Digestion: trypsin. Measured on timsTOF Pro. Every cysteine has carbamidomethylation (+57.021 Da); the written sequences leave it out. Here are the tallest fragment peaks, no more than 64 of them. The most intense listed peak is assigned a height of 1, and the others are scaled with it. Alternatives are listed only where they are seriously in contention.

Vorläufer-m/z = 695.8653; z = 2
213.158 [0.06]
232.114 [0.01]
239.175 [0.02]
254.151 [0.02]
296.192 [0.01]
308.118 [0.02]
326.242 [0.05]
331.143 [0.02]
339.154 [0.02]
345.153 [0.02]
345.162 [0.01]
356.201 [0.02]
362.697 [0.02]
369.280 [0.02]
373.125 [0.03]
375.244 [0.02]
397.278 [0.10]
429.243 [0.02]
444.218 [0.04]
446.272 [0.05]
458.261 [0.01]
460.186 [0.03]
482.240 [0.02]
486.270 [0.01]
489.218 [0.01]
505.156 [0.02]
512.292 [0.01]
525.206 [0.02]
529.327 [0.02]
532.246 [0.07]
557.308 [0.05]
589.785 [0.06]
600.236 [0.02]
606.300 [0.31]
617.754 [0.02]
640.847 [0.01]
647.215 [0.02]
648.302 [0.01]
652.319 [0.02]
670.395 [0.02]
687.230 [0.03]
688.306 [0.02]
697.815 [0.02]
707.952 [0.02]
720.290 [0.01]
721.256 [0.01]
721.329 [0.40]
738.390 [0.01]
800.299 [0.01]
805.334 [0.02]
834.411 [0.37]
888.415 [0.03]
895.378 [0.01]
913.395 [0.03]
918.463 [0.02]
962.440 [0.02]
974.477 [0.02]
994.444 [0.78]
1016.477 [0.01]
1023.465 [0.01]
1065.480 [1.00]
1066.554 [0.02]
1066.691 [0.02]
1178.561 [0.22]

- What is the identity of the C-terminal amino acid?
  The residue is arginine (R).

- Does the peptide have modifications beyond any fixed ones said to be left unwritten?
  No modifications to list.

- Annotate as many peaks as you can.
  y4 at 446.272, y5 +C at 606.300, y6 +D at 721.329, y7 +L at 834.411, y8 +C at 994.444, y9 +A at 1065.480, y10 +I at 1178.561, y10++ at 589.785, b2 +VL at 213.158, b3 +I at 326.242, b4 +A at 397.278, b5 +C at 557.308, b6 +L at 670.395, b9 +DCA at 1016.477, y4-NH3 at 429.243, y8-NH3++ at 489.218, ACLD internal at 460.186

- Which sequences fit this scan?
  VLIACLDCATVR
Match confidence: very strong

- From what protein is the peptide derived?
  protein-glutamine gamma-glutamyltransferase (LOC113042211, A0A6P6JEP3, Carassius auratus), residues 693 to 704; the same sequence is also encoded elsewhere (other genes: 2).